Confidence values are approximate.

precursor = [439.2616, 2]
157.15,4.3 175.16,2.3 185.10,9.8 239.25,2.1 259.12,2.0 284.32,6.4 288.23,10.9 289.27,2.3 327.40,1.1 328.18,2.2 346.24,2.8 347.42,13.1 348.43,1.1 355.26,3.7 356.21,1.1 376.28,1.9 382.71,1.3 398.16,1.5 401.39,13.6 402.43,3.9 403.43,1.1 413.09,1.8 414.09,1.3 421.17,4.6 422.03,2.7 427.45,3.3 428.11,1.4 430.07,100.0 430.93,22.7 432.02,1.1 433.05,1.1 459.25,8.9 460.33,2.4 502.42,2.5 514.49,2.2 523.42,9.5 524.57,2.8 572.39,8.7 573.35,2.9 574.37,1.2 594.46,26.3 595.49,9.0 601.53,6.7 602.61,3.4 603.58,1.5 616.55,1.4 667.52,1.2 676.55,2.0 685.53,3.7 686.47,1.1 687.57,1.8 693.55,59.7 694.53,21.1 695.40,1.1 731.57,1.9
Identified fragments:
523.42 y4
594.46 y5 +A
693.55 y6 +V
347.42 y6++
185.10 b2 +AL
284.32 b3 +V
355.26 b4 +A
502.42 b5 +F
157.15 a2
430.07 parent-H2O++
356.21 b4 isotope
524.57 y4 isotope
595.49 y5 isotope
694.53 y6 isotope
Ranking:
* ALVAFTQK (confident, 99%)
Calculated mass: 876.5069 Da | Mass error: +2.0 ppm | Matched intensity: 65% | Source protein: 30S ribosomal protein S9, chloroplastic (SELMODRAFT_138369, D8TF39) | Species: Selaginella moellendorffii | Measured neutral mass: 876.509 Da

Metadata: This one is from Selaginella moellendorffii. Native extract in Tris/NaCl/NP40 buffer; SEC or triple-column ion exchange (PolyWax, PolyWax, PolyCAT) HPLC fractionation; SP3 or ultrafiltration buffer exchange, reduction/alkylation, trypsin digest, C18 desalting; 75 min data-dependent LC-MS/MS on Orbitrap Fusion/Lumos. Sample details: run type: fraction series; material: green tissue; extract: native protein extract, size exclusion chromatography; fraction: SEC fraction 03. enzyme=trypsin. Note that the instrument was Orbitrap Fusion Lumos. Low-resolution MS/MS; allow 0.5 m/z on fragment masses.